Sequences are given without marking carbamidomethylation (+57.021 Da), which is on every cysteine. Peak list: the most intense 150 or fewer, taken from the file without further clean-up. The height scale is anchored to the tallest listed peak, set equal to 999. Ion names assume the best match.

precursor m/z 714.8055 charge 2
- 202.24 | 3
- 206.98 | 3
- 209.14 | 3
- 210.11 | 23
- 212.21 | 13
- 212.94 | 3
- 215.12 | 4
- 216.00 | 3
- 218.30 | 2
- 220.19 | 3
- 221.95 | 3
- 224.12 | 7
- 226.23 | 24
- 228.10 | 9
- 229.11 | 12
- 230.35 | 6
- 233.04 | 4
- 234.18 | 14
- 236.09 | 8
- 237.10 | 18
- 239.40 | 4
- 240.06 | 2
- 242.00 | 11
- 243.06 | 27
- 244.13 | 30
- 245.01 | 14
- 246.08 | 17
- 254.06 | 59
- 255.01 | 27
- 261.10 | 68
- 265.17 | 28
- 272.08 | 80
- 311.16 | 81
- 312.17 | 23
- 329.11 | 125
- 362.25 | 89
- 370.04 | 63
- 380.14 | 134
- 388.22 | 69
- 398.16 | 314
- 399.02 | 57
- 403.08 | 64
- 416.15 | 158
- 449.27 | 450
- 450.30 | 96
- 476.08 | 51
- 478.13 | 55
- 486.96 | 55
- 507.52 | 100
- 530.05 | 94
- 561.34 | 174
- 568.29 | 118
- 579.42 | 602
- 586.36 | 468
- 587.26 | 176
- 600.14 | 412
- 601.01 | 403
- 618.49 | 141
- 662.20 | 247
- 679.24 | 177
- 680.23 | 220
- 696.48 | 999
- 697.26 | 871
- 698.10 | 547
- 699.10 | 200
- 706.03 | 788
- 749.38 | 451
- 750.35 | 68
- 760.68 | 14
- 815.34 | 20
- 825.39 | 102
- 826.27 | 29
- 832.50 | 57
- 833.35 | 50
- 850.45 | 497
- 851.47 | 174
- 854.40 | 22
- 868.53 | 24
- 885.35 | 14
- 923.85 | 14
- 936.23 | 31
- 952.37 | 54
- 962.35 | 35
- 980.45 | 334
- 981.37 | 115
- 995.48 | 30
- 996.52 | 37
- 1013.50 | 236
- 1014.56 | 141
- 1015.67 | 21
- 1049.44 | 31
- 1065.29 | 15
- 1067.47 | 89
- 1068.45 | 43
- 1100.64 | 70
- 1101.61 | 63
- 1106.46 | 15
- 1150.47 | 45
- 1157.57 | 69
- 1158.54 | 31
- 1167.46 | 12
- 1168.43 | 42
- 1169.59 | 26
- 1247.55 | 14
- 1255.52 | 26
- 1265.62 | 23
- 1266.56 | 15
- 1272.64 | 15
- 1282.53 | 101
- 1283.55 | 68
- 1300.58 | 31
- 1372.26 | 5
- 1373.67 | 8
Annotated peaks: 261.10 y2 +NK, 362.25 y3 +T, 449.27 y4 +S, 586.36 y5 +H, 749.38 y6 +Y, 850.45 y7 +T, 1013.50 y8 +Y, 507.52 y8^2+, 1100.64 y9 +S, 1157.57 y10 +G, 272.08 b2 +(+27.99)-QD, 329.11 b3 +G, 416.15 b4 +S, 680.23 b6 +YT, 980.45 b8 +YH, 1067.47 b9 +S, 1168.43 b10 +T, 1282.53 b11 +N, 568.29 y5-18, 832.50 y7-18, 995.48 y8-18, 996.52 y8-17, 1255.52 y11-17, 254.06 b2-18, 311.16 b3-18, 398.16 b4-18, 561.34 b5-18, 662.20 b6-18, 825.39 b7-18, 962.35 b8-18, 1049.44 b9-18, 1150.47 b10-18, 1265.62 b11-17, 388.22 a4, 815.34 a7, 952.37 a8, 579.42 y10^2+ or b5, 706.03 p-18^2+, 399.02 b4-18 M+1, 450.30 y4 M+1, 587.26 y5 M+1, 750.35 y6 M+1, 851.47 y7 M+1, 981.37 b8 M+1, 1014.56 y8 M+1, 1068.45 b9 M+1, 1158.54 y10 M+1, 1169.59 b10 M+1, 1266.56 b11-17 M+1, 1283.55 b11 M+1
Putative IDs:
* (+27.99)-QDGSYTYHSTNK: 0.90
Mods: formylation on the N-terminus
Calculated monoisotopic mass: 1427.5953 Da
Precursor error: +0.8 ppm
Explained intensity: 60%
Bonds covered: 10 of 11
Species: Saccharomyces cerevisiae
Measured neutral mass: 1427.596 Da

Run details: Sample: Saccharomyces cerevisiae. The study asks whether the histone H3K4 methyltransferase complex SET1C/COMPASS interacts with and methylates the SWI/SNF remodeler subunit Snf2 in vivo. GFP-tagged Snf2 was affinity-purified with GFP nanobodies from wild-type and set1 deletion yeast strains (three biological replicates each, plus untagged controls), and co-purifying proteins and modifications were identified by LC-MS/MS. Experimental condition: material: Snf2-GFP affinity purification; extract: GFP nanobody pull-down, in-gel trypsin digest. The proteins were cleaved with trypsin. Which instrument? Orbitrap Fusion. Low-resolution MS/MS; allow 0.5 m/z on fragment masses.